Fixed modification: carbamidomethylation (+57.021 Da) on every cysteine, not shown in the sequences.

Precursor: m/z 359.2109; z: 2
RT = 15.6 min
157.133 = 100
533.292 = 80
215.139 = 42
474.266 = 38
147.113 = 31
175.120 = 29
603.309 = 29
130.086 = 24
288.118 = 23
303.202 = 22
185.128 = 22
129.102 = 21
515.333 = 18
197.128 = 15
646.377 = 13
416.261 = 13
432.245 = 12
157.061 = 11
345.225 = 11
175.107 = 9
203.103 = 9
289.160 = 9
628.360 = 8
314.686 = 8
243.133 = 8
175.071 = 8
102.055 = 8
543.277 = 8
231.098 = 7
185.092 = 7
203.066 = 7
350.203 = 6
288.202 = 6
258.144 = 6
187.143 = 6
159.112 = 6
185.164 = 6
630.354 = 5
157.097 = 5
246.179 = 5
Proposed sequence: ALTEGVK
Estimated confidence: 99%
Mods: none
Matched intensity: 68%
Bonds covered: 6 of 6
Species: Marchantia polymorpha
Measured neutral mass: 716.407 Da
Interpreted peaks:
147.113  y1
246.179  y2
303.202  y3
432.245  y4
533.292  y5
646.377  y6
185.128  b2
129.102  y1-H2O
130.086  y1-NH3
258.144  y5-H2O^2
628.360  y6-H2O
314.686  y6-H2O^2
157.133  a2
350.203  p-H2O^2
157.097  GV internal
187.143  LT-CO internal
197.128  LT-H2O internal
203.103  TE-CO internal
215.139  LT internal
231.098  TE internal
288.118  TEG internal
102.055  immonium E

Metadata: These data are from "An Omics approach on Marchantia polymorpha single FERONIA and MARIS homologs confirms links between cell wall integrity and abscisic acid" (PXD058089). Sample species: Marchantia polymorpha. Sample details: run type: fraction series; material: thallus with rhizoids; pooled conditions: Tak-1, Tak-2, Mpfer-1, Mpmri-1; extract: strong cation exchange fractionation; fraction: SCX fraction 5. Protease used: trypsin. MS instrument: Q Exactive Plus | fragmentation: HCD.